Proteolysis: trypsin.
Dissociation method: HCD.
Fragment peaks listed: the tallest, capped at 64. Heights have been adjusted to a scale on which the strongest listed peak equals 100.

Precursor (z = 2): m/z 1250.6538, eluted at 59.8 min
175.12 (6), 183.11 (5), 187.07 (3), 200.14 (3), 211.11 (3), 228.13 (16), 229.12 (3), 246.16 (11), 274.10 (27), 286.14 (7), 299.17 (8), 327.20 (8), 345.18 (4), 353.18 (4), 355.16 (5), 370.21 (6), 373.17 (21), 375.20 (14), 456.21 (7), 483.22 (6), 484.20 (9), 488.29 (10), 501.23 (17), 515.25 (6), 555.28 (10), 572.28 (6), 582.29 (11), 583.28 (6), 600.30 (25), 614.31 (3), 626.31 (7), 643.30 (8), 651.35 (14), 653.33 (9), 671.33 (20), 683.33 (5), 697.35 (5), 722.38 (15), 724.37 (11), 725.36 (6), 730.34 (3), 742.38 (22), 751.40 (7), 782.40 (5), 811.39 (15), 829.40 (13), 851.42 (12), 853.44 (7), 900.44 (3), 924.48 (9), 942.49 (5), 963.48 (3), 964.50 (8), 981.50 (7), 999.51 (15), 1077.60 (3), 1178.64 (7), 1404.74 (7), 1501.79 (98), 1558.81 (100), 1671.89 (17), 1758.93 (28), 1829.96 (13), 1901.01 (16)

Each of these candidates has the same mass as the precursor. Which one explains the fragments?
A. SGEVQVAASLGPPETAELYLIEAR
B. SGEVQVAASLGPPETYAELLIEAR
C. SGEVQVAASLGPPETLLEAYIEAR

Answer: C

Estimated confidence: 0.99
Ions assigned: y1+ 175.12, internal GE 187.07, internal VQ-CO 200.14, internal EV-H2O 211.11, internal VQ 228.13, internal EV 229.12, y2+ 246.16, b3+ 274.10, internal GEV 286.14, internal QVA 299.17, internal VQV 327.20, a4+ 345.18, b4-H2O+ 355.16, internal QVAA 370.21, b4+ 373.17, y3+ 375.20, b5-H2O+ 483.22, b5-NH3+ 484.20, y4+ 488.29, b5+ 501.23, b6-H2O+ 582.29, b6-NH3+ 583.28, b6+ 600.30, y5+ 651.35, b7-H2O+ 653.33, b7+ 671.33, y6+ 722.38, b8-H2O+ 724.37, b8-NH3+ 725.36, b8+ 742.38, y13++ 751.40, b9-H2O+ 811.39, b9+ 829.40, y7+ 851.42, b10-H2O+ 924.48, b10+ 942.49, y8+ 964.50, b11-H2O+ 981.50, b11+ 999.51, y9+ 1077.60, y10+ 1178.64, y12+ 1404.74, y13+ 1501.79, y14+ 1558.81, y15+ 1671.89, y16+ 1758.93, y17+ 1829.96, y18+ 1901.01